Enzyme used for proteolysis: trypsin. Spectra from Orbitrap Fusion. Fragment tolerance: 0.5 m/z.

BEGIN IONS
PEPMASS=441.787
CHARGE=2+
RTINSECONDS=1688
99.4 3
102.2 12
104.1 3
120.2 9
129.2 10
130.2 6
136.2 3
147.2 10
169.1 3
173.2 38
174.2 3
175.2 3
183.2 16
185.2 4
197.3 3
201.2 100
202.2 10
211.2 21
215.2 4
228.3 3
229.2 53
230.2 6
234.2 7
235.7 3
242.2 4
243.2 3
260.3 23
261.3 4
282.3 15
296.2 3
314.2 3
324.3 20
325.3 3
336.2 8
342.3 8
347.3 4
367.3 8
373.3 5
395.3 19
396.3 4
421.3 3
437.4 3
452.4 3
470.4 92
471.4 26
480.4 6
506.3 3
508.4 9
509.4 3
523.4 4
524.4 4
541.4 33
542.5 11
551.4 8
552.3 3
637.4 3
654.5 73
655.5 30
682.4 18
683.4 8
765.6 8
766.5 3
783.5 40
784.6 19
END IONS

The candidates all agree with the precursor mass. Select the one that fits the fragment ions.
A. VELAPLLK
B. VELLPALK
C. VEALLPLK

(A)

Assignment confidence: 0.99
Peak annotations: [(129.2, "y1-H2O"), (147.2, "y1"), (201.2, "a2"), (211.2, "b2-H2O"), (229.2, "b2"), (235.7, "y4^2+"), (242.2, "y2-H2O"), (260.3, "y2"), (314.2, "a3"), (324.3, "b3-H2O"), (342.3, "b3"), (373.3, "y3"), (395.3, "b4-H2O"), (396.3, "b4-H2O isotope"), (452.4, "y4-H2O"), (470.4, "y4"), (471.4, "y4 isotope"), (523.4, "y5-H2O"), (524.4, "y5-NH3"), (541.4, "y5"), (542.5, "y5 isotope"), (654.5, "y6"), (655.5, "y6 isotope"), (765.6, "y7-H2O"), (783.5, "y7"), (784.6, "y7 isotope")]